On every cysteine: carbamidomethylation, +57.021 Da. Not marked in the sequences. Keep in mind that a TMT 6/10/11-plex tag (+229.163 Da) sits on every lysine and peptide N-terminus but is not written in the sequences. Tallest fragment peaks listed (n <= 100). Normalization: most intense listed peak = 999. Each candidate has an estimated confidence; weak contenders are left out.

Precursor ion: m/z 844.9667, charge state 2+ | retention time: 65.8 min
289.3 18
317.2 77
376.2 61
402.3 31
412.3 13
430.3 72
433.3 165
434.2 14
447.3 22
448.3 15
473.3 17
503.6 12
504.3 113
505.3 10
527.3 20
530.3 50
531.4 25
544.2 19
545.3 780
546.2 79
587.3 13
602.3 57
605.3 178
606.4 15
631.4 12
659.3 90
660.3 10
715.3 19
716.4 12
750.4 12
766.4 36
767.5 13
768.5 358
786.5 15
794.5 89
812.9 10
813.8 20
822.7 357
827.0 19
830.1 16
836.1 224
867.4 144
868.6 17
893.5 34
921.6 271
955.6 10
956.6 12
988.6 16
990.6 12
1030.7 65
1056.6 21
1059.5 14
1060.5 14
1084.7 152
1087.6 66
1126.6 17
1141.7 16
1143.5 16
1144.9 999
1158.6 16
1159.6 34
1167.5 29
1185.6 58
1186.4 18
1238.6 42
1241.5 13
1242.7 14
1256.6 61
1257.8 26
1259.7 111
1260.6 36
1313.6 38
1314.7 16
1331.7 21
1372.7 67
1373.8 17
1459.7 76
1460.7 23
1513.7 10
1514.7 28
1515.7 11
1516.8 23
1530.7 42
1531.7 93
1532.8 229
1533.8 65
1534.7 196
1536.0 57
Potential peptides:
#1 SLDGGYVYTAGK - 0.99
Molecular formula: C71[13C]8H123N15[15N]2O23; Monoisotopic mass: 1687.9187 Da; Precursor mass error: +0.1 ppm; Explained intensity: 71%; Protein match: Lactotransferrin (LTF, P02788); Organism: Homo sapiens; Specificity: one end was not made by the enzyme; Order not fixed by the main ion series: none
Identified fragments: {"317.2": "b1", "376.2": "y1", "402.3": "a2", "430.3": "b2", "433.3": "y2", "434.2": "y2 iso1", "504.3": "y3", "505.3": "y3 iso1", "527.3": "b3-H2O", "545.3": "b3", "546.2": "b3 iso1", "602.3": "b4", "605.3": "y4", "606.4": "y4 iso1", "659.3": "b5", "660.3": "b5 iso1", "768.5": "y5", "794.5": "a6", "836.1": "parent-H2O 2+", "867.4": "y6", "868.6": "y6 iso1", "893.5": "a7", "921.6": "b7", "1056.6": "a8", "1084.7": "b8", "1087.6": "y8", "1144.9": "y9", "1167.5": "b9-H2O", "1185.6": "b9", "1186.4": "b9 iso1", "1238.6": "b10-H2O", "1256.6": "b10", "1257.8": "b10 iso1", "1259.7": "y10", "1260.6": "y10 iso1", "1313.6": "b11", "1314.7": "b11 iso1", "1372.7": "y11", "1373.8": "y11 iso1"}

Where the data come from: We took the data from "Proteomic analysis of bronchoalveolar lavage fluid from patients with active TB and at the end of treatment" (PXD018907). The biological material was derived from Homo sapiens. Sample details: material: bronchoalveolar lavage fluid supernatant; mixed groups: active TB pretreatment and end of treatment in one TMT set; extract: albumin and IgG depleted, C18 StageTip fractionated peptides; fraction: fraction 5. Digest: trypsin. Fragmentation by CID; spectra measured on Orbitrap Fusion Lumos. Fragment masses are of low resolution, good to about 0.5 m/z.